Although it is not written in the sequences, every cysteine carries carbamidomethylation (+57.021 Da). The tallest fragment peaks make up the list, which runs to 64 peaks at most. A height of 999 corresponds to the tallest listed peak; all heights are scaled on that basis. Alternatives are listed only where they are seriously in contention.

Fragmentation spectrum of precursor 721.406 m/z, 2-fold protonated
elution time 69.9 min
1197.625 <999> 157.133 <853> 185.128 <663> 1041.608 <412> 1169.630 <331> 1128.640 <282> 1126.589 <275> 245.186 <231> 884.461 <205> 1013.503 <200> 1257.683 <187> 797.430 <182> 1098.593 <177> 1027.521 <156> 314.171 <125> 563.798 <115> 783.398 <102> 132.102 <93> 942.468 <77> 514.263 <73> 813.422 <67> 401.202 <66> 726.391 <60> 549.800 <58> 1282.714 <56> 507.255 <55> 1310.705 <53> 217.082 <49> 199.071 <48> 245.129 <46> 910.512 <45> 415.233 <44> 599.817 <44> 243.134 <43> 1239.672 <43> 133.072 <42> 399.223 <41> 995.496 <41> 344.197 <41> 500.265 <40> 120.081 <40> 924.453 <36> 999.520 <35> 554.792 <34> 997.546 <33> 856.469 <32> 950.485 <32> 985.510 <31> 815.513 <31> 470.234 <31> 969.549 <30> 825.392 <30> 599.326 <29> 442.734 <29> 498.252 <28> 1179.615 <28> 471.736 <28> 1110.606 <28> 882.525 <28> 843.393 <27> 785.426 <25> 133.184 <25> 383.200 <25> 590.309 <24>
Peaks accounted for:
m/z 120.081: imm(F)
m/z 132.102: y1
m/z 157.133: a2
m/z 185.128: b2
m/z 199.071: ES-H2O internal
m/z 217.082: ES internal
m/z 243.134: LE internal
m/z 245.129: PF internal
m/z 245.186: y2
m/z 314.171: b3
m/z 344.197: PFV internal
m/z 401.202: b4
m/z 415.233: PFVA internal
m/z 470.234: SPER internal
m/z 498.252: b5
m/z 514.263: b9(2+)
m/z 554.792: b10-H2O(2+)
m/z 563.798: b10(2+)
m/z 590.309: b11-H2O(2+)
m/z 726.391: PERPFV internal
m/z 783.398: b7
m/z 815.513: y7
m/z 999.520: a9
m/z 1027.521: b9
m/z 1041.608: y9
m/z 1098.593: a10
m/z 1126.589: b10
m/z 1128.640: y10
m/z 1169.630: a11
m/z 1179.615: b11-H2O
m/z 1197.625: b11
m/z 1239.672: y11-H2O
m/z 1257.683: y11
m/z 1282.714: a12
m/z 1310.705: b12
Peptide matches:
- ALESPERPFVAIL | 99%
Cleavages seen: 10 of 12
Peptide ends: one end was not made by the enzyme

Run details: Digest: trypsin. The peptide ions were fragmented by HCD; the mass spectrometer was Orbitrap Exploris 480.